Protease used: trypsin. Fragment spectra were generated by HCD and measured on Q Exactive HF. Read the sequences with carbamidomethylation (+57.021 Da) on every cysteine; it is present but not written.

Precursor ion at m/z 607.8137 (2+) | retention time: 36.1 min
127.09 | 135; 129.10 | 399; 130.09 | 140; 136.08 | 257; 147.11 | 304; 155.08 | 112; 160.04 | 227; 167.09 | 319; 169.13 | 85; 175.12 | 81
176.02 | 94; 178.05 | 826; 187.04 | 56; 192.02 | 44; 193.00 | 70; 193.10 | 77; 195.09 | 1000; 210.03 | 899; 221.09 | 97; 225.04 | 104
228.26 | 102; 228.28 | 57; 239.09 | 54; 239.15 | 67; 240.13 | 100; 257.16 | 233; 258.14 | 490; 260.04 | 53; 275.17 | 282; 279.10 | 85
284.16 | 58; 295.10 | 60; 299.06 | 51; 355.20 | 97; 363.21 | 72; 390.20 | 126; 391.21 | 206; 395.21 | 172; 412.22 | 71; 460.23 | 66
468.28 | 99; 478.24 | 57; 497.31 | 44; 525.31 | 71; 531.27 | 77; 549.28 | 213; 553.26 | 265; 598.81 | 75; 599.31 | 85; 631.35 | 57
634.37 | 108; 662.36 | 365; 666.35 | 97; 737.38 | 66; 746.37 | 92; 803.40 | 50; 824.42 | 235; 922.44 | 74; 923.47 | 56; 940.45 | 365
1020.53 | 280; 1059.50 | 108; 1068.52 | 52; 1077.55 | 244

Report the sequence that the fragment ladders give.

The precursor has m/z 607.8137 and charge 2+, which gives a neutral mass of 1213.613 Da.

y fragments, read from the C-terminus, starting with one water and one proton (19.018):
y1 147.11: +128.09 = K
y2 275.17: +128.06 = Q
y3 390.20: +115.03 = D
y4 553.26: +163.06 = Y
y5 666.35: +113.09 = L/I
y6 737.38: +71.03 = A
y7 824.42: +87.04 = S
y9 1020.53: +196.11 = perhaps P + V (order unknown)
y10 1077.55: +57.02 = G
Spacing between the final y ion and MH+: 137.07 = H

b ions: N-terminus first, starting mass one proton (1.007):
b2 195.09: +194.08 = perhaps G + H (order unknown)
b4 391.21: +196.12 = perhaps P + V (order unknown)
b5 478.24: +87.03 = S
b6 549.28: +71.04 = A
b7 662.36: +113.08 = L/I
b9 940.45: +278.09 = perhaps D + Y, or F + M, or M + M(+15.99) (order unknown)
b10 1068.52: +128.07 = Q
End of the b ladder to MH+ - H2O: 128.09 = K

Reading, N- to C-terminus: HG[196.12 Da]SALYDQK (unresolved stretches are given as masses). L stands for leucine or isoleucine, which have the same mass.

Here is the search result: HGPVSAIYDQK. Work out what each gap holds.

The gap of 196.12 is PV, calculated 196.121.
Calculated mass 1213.609 Da; observed 1213.613 Da.

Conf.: 0.99
Peak labels:
- 147.11: y1
- 275.17: y2
- 390.20: y3
- 553.26: y4
- 666.35: y5
- 737.38: y6
- 824.42: y7
- 1020.53: y9
- 1077.55: y10
- 195.09: b2
- 391.21: b4
- 478.24: b5
- 549.28: b6
- 662.36: b7
- 940.45: b9
- 1068.52: b10
- 129.10: y1-H2O
- 130.09: y1-NH3
- 257.16: y2-H2O
- 258.14: y2-NH3
- 460.23: b5-H2O
- 531.27: b6-H2O
- 922.44: b9-H2O
- 167.09: a2
- 363.21: a4
- 634.37: a7
- 598.81: precursor-H2O^2
- 127.09: int(GP-CO)
- 155.08: int(GP)
- 279.10: int(YD)
- 284.16: int(PVS)
- 355.20: int(PVSA)
- 468.28: int(PVSAI)
- 631.35: int(PVSAIY)
- 136.08: imm. Y
- 599.31: precursor-H2O^2 M+1